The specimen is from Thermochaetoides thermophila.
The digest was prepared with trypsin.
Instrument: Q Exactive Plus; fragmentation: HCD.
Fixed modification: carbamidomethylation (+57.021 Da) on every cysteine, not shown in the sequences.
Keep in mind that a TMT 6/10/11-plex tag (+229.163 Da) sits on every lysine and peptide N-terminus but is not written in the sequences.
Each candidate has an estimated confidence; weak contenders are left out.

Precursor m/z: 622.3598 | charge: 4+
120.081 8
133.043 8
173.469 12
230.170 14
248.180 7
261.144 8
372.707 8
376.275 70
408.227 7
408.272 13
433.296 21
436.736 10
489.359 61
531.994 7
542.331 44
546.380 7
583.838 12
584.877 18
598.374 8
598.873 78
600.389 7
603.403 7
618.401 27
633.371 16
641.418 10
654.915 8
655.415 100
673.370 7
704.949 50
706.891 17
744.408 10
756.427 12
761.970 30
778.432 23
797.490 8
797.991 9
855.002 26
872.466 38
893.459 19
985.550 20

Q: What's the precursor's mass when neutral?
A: 2485.410 Da, calculated as (m/z − 1.00728) × 4.

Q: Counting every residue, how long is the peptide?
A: The peptide has 16 residues.

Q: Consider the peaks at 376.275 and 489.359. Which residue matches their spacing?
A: A gap of 113.084 fits leucine or isoleucine (L/I), residue mass 113.084.

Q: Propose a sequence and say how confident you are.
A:
  DLKPGNLLVNADCELK | 0.99

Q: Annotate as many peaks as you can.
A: y1 = 376.275, y2 = 489.359, y3 = 618.401, y4 = 778.432, y5 = 893.459, b3²⁺ = 408.272, b6²⁺ = 542.331, b7²⁺ = 598.873, b8²⁺ = 655.415, b9²⁺ = 704.949, b10²⁺ = 761.970, b11²⁺ = 797.490, b12²⁺ = 855.002, y3-H2O = 600.389, C(cam) immonium = 133.043, cleaved tag = 230.170, b11²⁺ isotope = 797.991

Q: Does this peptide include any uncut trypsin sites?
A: None.